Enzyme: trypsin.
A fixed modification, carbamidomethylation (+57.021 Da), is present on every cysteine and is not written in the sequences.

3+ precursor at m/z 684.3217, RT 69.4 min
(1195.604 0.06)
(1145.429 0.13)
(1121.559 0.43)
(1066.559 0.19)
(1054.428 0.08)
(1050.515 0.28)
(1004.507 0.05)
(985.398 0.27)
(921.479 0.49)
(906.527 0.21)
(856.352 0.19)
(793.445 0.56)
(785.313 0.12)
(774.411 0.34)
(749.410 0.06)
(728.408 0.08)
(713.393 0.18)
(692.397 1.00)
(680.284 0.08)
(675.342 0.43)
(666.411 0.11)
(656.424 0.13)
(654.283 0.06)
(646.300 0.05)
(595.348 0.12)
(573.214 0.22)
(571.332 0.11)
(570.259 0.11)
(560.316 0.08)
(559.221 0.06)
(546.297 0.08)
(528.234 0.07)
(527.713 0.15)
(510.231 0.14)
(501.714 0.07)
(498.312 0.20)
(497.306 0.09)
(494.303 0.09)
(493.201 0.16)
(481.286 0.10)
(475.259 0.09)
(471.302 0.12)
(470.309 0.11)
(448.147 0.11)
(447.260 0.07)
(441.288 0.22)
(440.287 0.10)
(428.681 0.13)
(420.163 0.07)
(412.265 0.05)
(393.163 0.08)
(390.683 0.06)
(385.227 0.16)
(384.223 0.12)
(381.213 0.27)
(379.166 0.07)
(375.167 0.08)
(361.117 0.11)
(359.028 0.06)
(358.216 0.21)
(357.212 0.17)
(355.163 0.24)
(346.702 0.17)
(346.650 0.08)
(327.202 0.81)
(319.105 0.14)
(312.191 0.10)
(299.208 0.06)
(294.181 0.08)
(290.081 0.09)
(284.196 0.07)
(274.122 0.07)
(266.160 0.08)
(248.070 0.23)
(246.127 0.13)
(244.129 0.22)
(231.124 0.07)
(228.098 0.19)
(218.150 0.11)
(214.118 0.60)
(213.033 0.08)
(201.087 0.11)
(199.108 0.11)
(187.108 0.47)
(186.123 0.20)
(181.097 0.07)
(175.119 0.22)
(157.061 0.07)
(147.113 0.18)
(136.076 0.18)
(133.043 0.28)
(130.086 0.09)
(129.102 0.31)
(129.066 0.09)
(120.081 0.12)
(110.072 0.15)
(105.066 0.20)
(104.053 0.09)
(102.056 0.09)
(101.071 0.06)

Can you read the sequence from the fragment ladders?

The precursor m/z of 684.3217 at charge 3+ translates to a neutral mass of 2049.943 Da.

y-ion ladder, read starting at the C-terminus, from H2O plus a proton (19.018):
y1 147.113: +128.095 = K
y2 218.150: +71.037 = A
y3 381.213: +163.063 = Y
y4 494.303: +113.090 = L/I
y5 595.348: +101.045 = T
y6 692.397: +97.049 = P
y7 793.445: +101.048 = T
y8 906.527: +113.082 = L/I
y9 1066.559: +160.032 = C(+57.02)
y10 1195.604: +129.045 = E
The last y ion falls 855.35 short of MH+, which corresponds to a stretch of undetermined residues

b ions in order from the N-terminus, measured from a proton (1.007):
b2 266.160: +265.153 = perhaps H + K (order unknown)
b? 654.283: +388.123 = a stretch of undetermined residues
b? 785.313: +131.030 = M
b? 856.352: +71.039 = A
b? 985.398: +129.046 = E
b? 1145.429: +160.031 = C(+57.02)

Sequence with mass gaps: [265.153][388.123]MAECLTPTLYAK. Any L could be I.

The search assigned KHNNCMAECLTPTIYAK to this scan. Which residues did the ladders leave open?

KH accounts for the 265.153 gap (calc. 265.154).
NNC[+57.0215] accounts for the 388.123 gap (calc. 388.117).
Peptide mass: 2049.943 Da (calculated).

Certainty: 0.99
Peaks accounted for: y1 = 147.113, y2 = 218.150, y3 = 381.213, y4 = 494.303, y5 = 595.348, y6 = 692.397, y6^2+ = 346.702, y7 = 793.445, y8 = 906.527, y9 = 1066.559, y10 = 1195.604, b2 = 266.160, b5 = 654.283, b6 = 785.313, b6^2+ = 393.163, b7 = 856.352, b7^2+ = 428.681, b8 = 985.398, b8^2+ = 493.201, b9 = 1145.429, b9^2+ = 573.214, b11^2+ = 680.284, y1-H2O = 129.102, y1-NH3 = 130.086, b7-NH3^2+ = 420.163, internal LTP-H2O = 294.181, internal LTP = 312.191, internal AEC = 361.117, internal CLT = 375.167, internal PTIY = 475.259, imm(E) = 102.056, imm(M) = 104.053, imm(H) = 110.072, imm(C(cam)) = 133.043, imm(Y) = 136.076